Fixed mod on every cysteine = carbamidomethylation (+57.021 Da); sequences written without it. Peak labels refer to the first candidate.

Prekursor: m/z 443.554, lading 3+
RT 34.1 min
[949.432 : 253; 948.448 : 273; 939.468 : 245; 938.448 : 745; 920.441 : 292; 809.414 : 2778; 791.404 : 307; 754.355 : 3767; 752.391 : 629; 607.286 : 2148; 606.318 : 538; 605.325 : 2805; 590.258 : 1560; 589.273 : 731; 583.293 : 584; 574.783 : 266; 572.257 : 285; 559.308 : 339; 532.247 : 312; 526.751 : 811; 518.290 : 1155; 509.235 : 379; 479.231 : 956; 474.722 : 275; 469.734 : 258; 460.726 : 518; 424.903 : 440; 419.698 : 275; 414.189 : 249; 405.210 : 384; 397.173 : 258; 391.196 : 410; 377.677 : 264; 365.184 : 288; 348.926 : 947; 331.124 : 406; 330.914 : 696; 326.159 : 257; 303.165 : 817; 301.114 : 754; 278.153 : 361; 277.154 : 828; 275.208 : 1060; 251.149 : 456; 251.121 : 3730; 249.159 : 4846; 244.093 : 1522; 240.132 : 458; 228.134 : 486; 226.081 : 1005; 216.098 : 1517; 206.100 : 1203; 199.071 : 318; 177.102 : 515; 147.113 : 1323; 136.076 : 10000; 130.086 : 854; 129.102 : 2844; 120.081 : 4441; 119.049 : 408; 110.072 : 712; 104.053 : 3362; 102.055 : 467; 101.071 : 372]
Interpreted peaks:
| m/z | ion |
|---|---|
| 147.113 | y1+ |
| 275.208 | y2+ |
| 518.290 | y5+ |
| 605.325 | y6+ |
| 303.165 | y6++ |
| 752.391 | y7+ |
| 809.414 | y8+ |
| 405.210 | y8++ |
| 938.448 | y9+ |
| 469.734 | y9++ |
| 526.751 | y10++ |
| 583.293 | y11++ |
| 277.154 | b2+ |
| 391.196 | b3+ |
| 129.102 | y1-H2O+ |
| 130.086 | y1-NH3+ |
| 791.404 | y8-H2O+ |
| 920.441 | y9-H2O+ |
| 460.726 | y9-H2O++ |
| 574.783 | y11-NH3++ |
| 249.159 | a2+ |
| 216.098 | NE-CO internal |
| 226.081 | NE-H2O internal |
| 228.134 | LN internal |
| 244.093 | NE internal |
| 301.114 | NEG internal |
| 331.124 | SGGE internal |
| 102.055 | imm(E) |
| 120.081 | imm(F) |
| 136.076 | imm(Y) |
First choice: YLNEGFSGGEKK, high, 99%
PTMs: none
Share of listed intensity explained: 62%
Protein match: YurY (BATR1942_14270, A0ABN3ZCF9)
Protein positions: 143-154
Measured neutral mass: 1327.640 Da
Order not fixed by the main ion series: G8-E10

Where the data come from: Organism of origin: Bacillus atrophaeus ATCC 9372. Sample conditions: strain: ATCC 9372; material: spores; extract: SDS-PAGE single band, trypsin digest. Digestion: trypsin. Measurements were performed with Q Exactive HF as the instrument.